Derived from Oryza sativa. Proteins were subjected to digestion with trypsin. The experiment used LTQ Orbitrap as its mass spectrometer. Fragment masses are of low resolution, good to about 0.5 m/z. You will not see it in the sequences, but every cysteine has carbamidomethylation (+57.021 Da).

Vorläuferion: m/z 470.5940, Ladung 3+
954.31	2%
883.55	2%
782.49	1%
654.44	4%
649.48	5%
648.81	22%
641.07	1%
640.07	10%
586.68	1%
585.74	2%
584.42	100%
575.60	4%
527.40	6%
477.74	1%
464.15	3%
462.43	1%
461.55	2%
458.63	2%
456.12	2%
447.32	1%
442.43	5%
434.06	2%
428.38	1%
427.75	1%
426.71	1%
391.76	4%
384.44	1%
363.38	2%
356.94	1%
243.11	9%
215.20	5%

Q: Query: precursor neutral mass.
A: That works out to 1408.760 Da: (m/z − 1.00728) × 3.

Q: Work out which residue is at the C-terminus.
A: Lysine, K.

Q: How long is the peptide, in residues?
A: Residue count: 13.

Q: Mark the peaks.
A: 883.55 (y8); 442.43 (y8++); 584.42 (y11++ +NVA); 648.81 (y12++ +E); 243.11 (b2 +IE); 456.12 (b4 +NV); 640.07 (y12-H2O++); 215.20 (a2)

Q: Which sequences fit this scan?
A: IENVATGPNNRPK
Confidence in the match: 0.99